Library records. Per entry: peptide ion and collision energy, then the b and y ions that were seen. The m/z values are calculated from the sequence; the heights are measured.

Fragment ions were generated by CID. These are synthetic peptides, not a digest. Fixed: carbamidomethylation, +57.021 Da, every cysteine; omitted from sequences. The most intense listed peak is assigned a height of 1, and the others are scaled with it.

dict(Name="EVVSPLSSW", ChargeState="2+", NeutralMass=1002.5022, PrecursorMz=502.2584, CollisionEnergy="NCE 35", mz=[205.097, 229.118, 292.129, 328.187, 379.161, 415.219, 492.245, 512.271, 589.298, 625.356, 676.330, 712.388, 775.398, 799.420, 874.467], relInt=[0.77, 0.07, 0.71, 0.11, 0.52, 0.40, 0.05, 0.04, 1.00, 0.43, 0.52, 0.63, 0.11, 0.91, 0.14], assignment=["y1", "b2", "y2", "b3", "y3", "b4", "y4", "b5", "y5", "b6", "y6", "b7", "y7", "b8", "y8"])

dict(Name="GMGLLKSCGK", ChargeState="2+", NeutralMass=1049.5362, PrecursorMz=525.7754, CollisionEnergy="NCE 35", mz=[189.069, 204.134, 246.091, 346.692, 359.175, 364.165, 403.234, 424.212, 431.744, 451.197, 452.723, 472.259, 497.265, 579.292, 600.354, 687.386, 692.376, 805.460, 847.416, 862.482, 904.438], relInt=[0.09, 0.04, 0.23, 0.07, 0.15, 0.07, 0.14, 0.02, 1.00, 0.52, 0.09, 0.15, 0.20, 0.64, 0.03, 0.04, 0.89, 0.07, 0.05, 0.43, 0.06], assignment=["b2", "y2", "b3", "y6 2+", "b4", "y3", "y7 2+", "b8 2+", "y8 2+", "y4", "b9 2+", "b5", "y9 2+", "y5", "b6", "b7", "y6", "y7", "b8", "y8", "b9"])

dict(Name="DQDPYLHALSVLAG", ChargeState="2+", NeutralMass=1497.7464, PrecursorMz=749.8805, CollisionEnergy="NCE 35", mz=[260.160, 359.229, 446.261, 570.770, 619.236, 620.304, 676.846, 712.364, 732.320, 940.416, 1053.500, 1140.641, 1239.600], relInt=[0.06, 0.02, 0.02, 0.03, 0.03, 0.21, 0.70, 1.00, 0.05, 0.01, 0.09, 0.05, 0.25], assignment=["y3", "y4", "y5", "b10 2+", "b5", "b11 2+", "b12 2+", "b13 2+", "b6", "b8", "b9", "y11", "b11"])

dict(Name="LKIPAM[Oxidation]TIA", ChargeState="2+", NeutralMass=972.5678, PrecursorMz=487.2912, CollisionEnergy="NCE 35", mz=[203.139, 242.186, 304.187, 355.270, 386.225, 430.749, 442.767, 451.222, 452.323, 522.259, 523.360, 619.312, 670.396, 732.396, 771.443, 884.527], relInt=[0.01, 0.23, 0.03, 0.19, 0.04, 0.02, 1.00, 0.04, 0.04, 0.01, 0.01, 0.33, 0.09, 0.31, 0.09, 0.03], assignment=["y2", "b2", "y3", "b3", "b7 2+", "y8 2+", "b8 2+", "y4", "b4", "y5", "b5", "y6", "b6", "y7", "b7", "b8"])

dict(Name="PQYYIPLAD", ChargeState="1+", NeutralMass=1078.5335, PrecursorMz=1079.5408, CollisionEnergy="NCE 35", mz=[389.182, 415.219, 528.303, 552.245, 665.329, 691.366, 762.382, 854.429, 875.466, 946.503, 982.488], relInt=[0.12, 0.11, 0.04, 0.35, 1.00, 0.04, 0.06, 0.03, 0.16, 0.71, 0.03], assignment=["b3", "y4", "y5", "b4", "b5", "y6", "b6", "y7", "b7", "b8", "y8"])

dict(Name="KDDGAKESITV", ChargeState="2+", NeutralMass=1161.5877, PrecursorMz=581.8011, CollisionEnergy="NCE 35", mz=[219.134, 244.129, 332.218, 359.156, 372.680, 416.178, 419.250, 472.738, 487.215, 523.262, 548.293, 615.310, 676.388, 744.352, 747.425, 804.446, 831.384, 919.473, 944.468, 1034.500, 1045.516], relInt=[0.39, 0.12, 0.01, 0.31, 0.04, 0.04, 0.02, 0.19, 0.39, 0.46, 0.04, 0.20, 0.14, 0.13, 0.05, 0.43, 0.11, 0.36, 1.00, 0.64, 0.05], assignment=["y2", "b2", "y3", "b3", "b7 2+", "b4", "y4", "b9 2+", "b5", "b10 2+", "y5", "b6", "y6", "b7", "y7", "y8", "b8", "y9", "b9", "y10", "b10"])

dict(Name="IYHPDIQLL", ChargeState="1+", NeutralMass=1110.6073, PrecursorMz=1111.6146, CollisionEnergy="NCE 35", mz=[414.214, 486.329, 511.266, 626.293, 698.408, 739.377, 835.467, 867.436, 980.520, 998.531], relInt=[0.21, 0.01, 0.01, 0.19, 0.77, 0.44, 0.41, 0.66, 1.00, 0.03], assignment=["b3", "y4", "b4", "b5", "y6", "b6", "y7", "b7", "b8", "y8"])

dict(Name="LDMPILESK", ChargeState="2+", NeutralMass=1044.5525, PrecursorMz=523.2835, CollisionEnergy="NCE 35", mz=[229.118, 234.145, 295.181, 343.708, 360.159, 363.187, 409.228, 457.212, 466.742, 476.271, 570.296, 589.356, 683.380, 686.408, 812.422, 817.449, 899.454, 932.476], relInt=[0.21, 0.09, 0.01, 0.04, 0.13, 0.07, 0.31, 0.08, 0.07, 0.08, 0.06, 0.07, 0.07, 1.00, 0.10, 0.55, 0.05, 0.12], assignment=["b2", "y2", "y5 2+", "y6 2+", "b3", "y3", "y7 2+", "b4", "y8 2+", "y4", "b5", "y5", "b6", "y6", "b7", "y7", "b8", "y8"])

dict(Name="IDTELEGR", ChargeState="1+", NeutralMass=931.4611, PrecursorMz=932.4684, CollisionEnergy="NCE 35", mz=[459.209, 474.267, 603.310, 704.357], relInt=[0.01, 0.09, 0.01, 1.00], assignment=["b4", "y4", "y5", "y6"])

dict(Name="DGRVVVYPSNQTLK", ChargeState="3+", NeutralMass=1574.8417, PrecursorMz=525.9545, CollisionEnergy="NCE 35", mz=[313.685, 345.693, 361.245, 394.219, 395.216, 428.225, 443.743, 475.751, 487.259, 489.303, 527.294, 544.280, 603.346, 608.309, 624.353, 626.362, 658.833, 690.378, 702.404, 715.375, 787.431, 789.425, 950.494], relInt=[0.07, 0.04, 0.01, 1.00, 0.75, 0.02, 0.06, 0.32, 0.05, 0.02, 0.03, 0.02, 0.05, 0.04, 0.02, 0.47, 0.03, 0.13, 0.01, 0.07, 0.60, 0.69, 0.03], assignment=["b6 2+", "y6 2+", "y3", "y7 2+", "b7 2+", "b4", "b8 2+", "y8 2+", "b9 2+", "y4", "b5", "b10 2+", "y5", "b11 2+", "y11 2+", "b6", "b12 2+", "y6", "y12 2+", "b13 2+", "y7", "b7", "y8"])

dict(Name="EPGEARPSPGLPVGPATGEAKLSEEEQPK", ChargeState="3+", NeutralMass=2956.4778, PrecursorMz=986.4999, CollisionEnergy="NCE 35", mz=[372.224, 501.267, 544.285, 579.804, 630.309, 640.305, 672.836, 723.360, 759.352, 807.404, 824.390, 835.915, 846.384, 885.449, 900.450, 933.976, 935.968, 959.468, 978.464, 1056.558, 1067.555, 1087.563, 1091.548, 1158.600, 1159.597, 1164.595, 1229.116, 1287.669, 1293.638, 1344.691, 1357.667, 1366.198, 1445.712, 1613.828, 1670.850], relInt=[0.03, 0.11, 0.06, 0.14, 0.14, 0.06, 0.08, 0.14, 0.08, 0.56, 0.06, 0.61, 0.31, 0.03, 0.08, 1.00, 0.11, 0.39, 0.06, 0.17, 0.19, 0.19, 0.50, 0.17, 0.31, 0.11, 0.14, 0.19, 0.22, 0.33, 0.06, 0.06, 0.11, 0.08, 0.11], assignment=["y3", "y4", "y9 2+", "y10 2+", "y5", "b6", "y12 2+", "y13 2+", "y6", "y15 2+", "b8", "y16 2+", "y7", "y17 2+", "b19 2+", "y18 2+", "b20 2+", "y8", "b10", "b22 2+", "y21 2+", "y9", "b11", "y10", "y23 2+", "b24 2+", "b25 2+", "b13", "b26 2+", "b14", "b27 2+", "y27 2+", "y13", "b17", "b18"])

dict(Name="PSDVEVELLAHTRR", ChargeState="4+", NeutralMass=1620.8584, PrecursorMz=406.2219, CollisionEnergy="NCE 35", mz=[175.119, 185.092, 216.638, 285.167, 289.515, 300.119, 320.686, 332.530, 365.552, 377.228, 399.187, 433.770, 479.932, 498.291, 508.942, 528.230, 547.825, 612.346, 627.298, 756.341, 869.425], relInt=[0.01, 0.01, 0.01, 0.04, 0.08, 0.04, 0.27, 0.06, 0.31, 0.59, 0.16, 1.00, 0.01, 0.87, 0.04, 0.51, 0.23, 0.02, 0.18, 0.10, 0.03], assignment=["y1", "b2", "y3 2+", "y4 2+", "y7 3+", "b3", "y5 2+", "y8 3+", "y9 3+", "y6 2+", "b4", "y7 2+", "y12 3+", "y8 2+", "y13 3+", "b5", "y9 2+", "y10 2+", "b6", "b7", "b8"])

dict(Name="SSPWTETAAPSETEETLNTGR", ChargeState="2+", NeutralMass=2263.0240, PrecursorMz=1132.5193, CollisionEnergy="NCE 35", mz=[560.315, 661.363, 688.294, 789.341, 790.405, 860.378, 919.448, 931.416, 1020.496, 1089.003, 1115.500, 1236.570, 1244.543, 1333.623, 1404.660, 1475.697, 1576.745, 1603.676, 1705.787, 1806.835, 1817.808], relInt=[0.02, 0.03, 0.01, 0.02, 0.02, 0.04, 0.03, 0.14, 0.03, 0.05, 0.03, 0.02, 0.01, 1.00, 0.38, 0.09, 0.08, 0.03, 0.02, 0.02, 0.02], assignment=["y5", "y6", "b6", "b7", "y7", "b8", "y8", "b9", "y9", "y20 2+", "b11", "y11", "b12", "y12", "y13", "y14", "y15", "b15", "y16", "y17", "b17"])

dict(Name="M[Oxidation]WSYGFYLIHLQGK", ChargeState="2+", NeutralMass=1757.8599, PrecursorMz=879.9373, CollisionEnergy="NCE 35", mz=[332.193, 334.122, 404.756, 421.154, 445.277, 486.287, 559.821, 582.336, 584.217, 588.332, 641.239, 669.864, 695.420, 713.380, 714.344, 778.374, 788.307, 806.884, 808.504, 951.371, 971.567, 1064.455, 1118.636, 1175.657, 1177.539, 1314.598, 1338.720, 1425.753, 1427.682, 1555.740, 1611.832, 1612.762], relInt=[0.10, 0.31, 0.01, 0.15, 0.28, 0.02, 0.04, 1.00, 0.11, 0.01, 0.09, 0.06, 0.47, 0.35, 0.15, 0.16, 0.14, 0.26, 0.50, 0.13, 0.55, 0.13, 0.26, 0.73, 0.37, 0.23, 0.43, 0.56, 0.32, 0.22, 0.02, 0.07], assignment=["y3", "b2", "y7 2+", "b3", "y4", "y8 2+", "y9 2+", "y5", "b4", "y10 2+", "b5", "y11 2+", "y6", "y12 2+", "b11 2+", "b12 2+", "b6", "b13 2+", "y7", "b7", "y8", "b8", "y9", "y10", "b9", "b10", "y11", "y12", "b11", "b12", "y13", "b13"])